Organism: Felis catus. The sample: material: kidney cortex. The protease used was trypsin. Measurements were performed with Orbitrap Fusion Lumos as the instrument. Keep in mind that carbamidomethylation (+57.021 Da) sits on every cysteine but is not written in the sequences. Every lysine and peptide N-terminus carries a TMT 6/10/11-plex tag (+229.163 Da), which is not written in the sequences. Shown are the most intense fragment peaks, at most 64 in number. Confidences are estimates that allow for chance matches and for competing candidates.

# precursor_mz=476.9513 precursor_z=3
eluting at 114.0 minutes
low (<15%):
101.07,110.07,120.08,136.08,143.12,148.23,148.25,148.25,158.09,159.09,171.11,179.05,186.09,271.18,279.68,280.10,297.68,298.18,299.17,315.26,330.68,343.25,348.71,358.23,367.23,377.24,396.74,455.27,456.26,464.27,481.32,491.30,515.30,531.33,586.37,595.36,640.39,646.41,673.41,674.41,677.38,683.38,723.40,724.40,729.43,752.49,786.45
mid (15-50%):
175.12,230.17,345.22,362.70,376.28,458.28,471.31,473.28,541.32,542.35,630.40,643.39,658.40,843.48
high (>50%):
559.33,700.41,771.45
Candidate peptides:
1) LDTVAGGLQGLR, near certain
Modifications: only the fixed ones; Theoretical neutral mass: 1427.8299 Da; Mass error: +1.5 ppm; Share of listed intensity explained: 67%; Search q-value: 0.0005; Protein's organism: Felis catus; Observed mass: 1427.832 Da; Order taken from the database: G10-L11
Identified fragments:
imm. Q: 101.07
int VA-CO: 143.12
y1-NH3+: 158.09
int VA: 171.11
y1+: 175.12
int QG: 186.09
tag ion: 230.17
y2-NH3+: 271.18
int GLQ: 299.17
a1+: 315.26
b1+: 343.25
y3+: 345.22
y4-H2O+: 455.27
y4-NH3+: 456.26
b2+: 458.28
y4+: 473.28
a3+: 531.33
b3-H2O+: 541.32
b3+: 559.33
y5+: 586.37
a4+: 630.40
b4-H2O+: 640.39
y6+: 643.39
b4+: 658.40
y7-NH3+: 683.38
y7+: 700.41
b5+: 729.43
y8+: 771.45
b6+: 786.45
b7+: 843.48